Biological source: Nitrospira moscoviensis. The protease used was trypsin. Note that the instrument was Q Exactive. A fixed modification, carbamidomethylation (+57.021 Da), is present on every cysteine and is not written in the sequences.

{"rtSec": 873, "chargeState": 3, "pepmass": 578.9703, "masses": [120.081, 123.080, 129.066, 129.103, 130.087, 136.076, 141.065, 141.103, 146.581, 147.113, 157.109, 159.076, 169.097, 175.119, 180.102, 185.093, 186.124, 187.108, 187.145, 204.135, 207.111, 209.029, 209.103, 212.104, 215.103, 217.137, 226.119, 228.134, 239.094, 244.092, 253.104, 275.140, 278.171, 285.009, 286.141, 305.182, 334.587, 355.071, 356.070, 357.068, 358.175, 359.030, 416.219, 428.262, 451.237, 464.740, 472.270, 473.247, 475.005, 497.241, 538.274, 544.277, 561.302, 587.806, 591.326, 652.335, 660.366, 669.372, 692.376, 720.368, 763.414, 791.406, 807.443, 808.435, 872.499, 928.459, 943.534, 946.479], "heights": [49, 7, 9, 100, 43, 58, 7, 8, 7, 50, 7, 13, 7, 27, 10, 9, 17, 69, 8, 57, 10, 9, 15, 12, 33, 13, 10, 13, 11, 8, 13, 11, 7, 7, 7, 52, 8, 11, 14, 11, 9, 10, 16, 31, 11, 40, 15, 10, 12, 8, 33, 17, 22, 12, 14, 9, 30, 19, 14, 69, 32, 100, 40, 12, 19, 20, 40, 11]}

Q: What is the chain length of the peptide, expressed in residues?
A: 15 residues in total.

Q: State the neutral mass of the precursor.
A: Mass (neutral) 1733.889 Da, computed as (m/z − 1.00728) × 3.

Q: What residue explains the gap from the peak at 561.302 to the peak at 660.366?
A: They sit 99.064 apart, and that matches valine (V) (residue mass 99.068).

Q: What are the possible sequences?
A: {"RGTIYEAHFVQQTGK": 0.99}

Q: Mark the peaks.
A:
immonium F	120.081
y1-H2O+	129.103
y1-NH3+	130.087
immonium Y	136.076
internal-GT-H2O	141.065
y1+	147.113
internal-GT	159.076
y2-H2O+	186.124
y2-NH3+	187.108
y2+	204.135
internal-AH	209.103
internal-VQ	228.134
y3+	305.182
internal-QQT	358.175
y4-NH3+	416.219
b4+	428.262
b8++	464.740
b9++	538.274
y5-NH3+	544.277
y5+	561.302
b10++	587.806
b5+	591.326
y6+	660.366
a6+	692.376
b6+	720.368
a7+	763.414
b7+	791.406
y7+	807.443
b8+	928.459

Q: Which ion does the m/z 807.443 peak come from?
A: The ion at m/z 807.443 is y7+, corresponding to the last 7 residues (FVQQTGK), charge 1+.